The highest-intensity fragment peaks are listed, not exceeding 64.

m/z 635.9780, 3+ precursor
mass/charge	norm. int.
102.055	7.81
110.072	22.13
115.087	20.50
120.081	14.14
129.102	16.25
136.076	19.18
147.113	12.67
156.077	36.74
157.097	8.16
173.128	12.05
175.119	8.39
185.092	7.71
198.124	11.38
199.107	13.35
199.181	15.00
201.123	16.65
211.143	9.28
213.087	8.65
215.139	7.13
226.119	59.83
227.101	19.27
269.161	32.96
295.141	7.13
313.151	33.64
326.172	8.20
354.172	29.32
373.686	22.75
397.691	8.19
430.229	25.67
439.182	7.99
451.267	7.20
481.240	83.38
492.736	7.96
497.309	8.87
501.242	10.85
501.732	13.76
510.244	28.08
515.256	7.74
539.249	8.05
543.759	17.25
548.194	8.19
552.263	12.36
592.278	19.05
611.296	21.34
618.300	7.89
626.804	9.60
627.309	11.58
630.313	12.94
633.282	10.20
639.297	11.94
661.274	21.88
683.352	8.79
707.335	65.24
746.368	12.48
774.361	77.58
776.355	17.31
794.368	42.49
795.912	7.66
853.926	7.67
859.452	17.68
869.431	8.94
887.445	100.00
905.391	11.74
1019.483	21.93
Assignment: LISHC(cam)YIPQSPEPDLH
Probability correct: 99%
Mods: carbamidomethylation on C5
Precursor mass error: +1.6 ppm
Backbone bonds with an ion: 9 of 15
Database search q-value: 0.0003
Measured neutral mass: 1904.912 Da
Peptide ends: one end was not made by the enzyme
Interpreted peaks:
102.055  immonium E
110.072  immonium H
136.076  immonium Y
156.077  y1
157.097  int. SP-CO
173.128  int. IS-CO
185.092  int. SP
198.124  int. PQ-CO
199.107  int. PE-CO
199.181  a2
201.123  int. IS
211.143  int. IP
213.087  int. PD
226.119  int. PQ
227.101  int. PE
269.161  y2
295.141  int. PQS-H2O
313.151  int. PQS
326.172  int. PDL
354.172  y6++
397.691  y7++
439.182  int. PEPD
451.267  b4
481.240  y4
501.242  y9-H2O++
501.732  y9-NH3++
510.244  y9++
539.249  int. PQSPE
548.194  int. SHC(cam)Y
552.263  int. PEPDL
592.278  y5-H2O
611.296  b5
707.335  y6
746.368  a6
774.361  b6
776.355  y7-H2O
794.368  y7
859.452  a7
869.431  b7-H2O
887.445  b7
1019.483  y9

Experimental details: Sample conditions: run type: standard; material: synthetic tryptic peptide pool. These are HCD spectra acquired on Orbitrap Fusion ETD. The sample consists of synthetic peptides.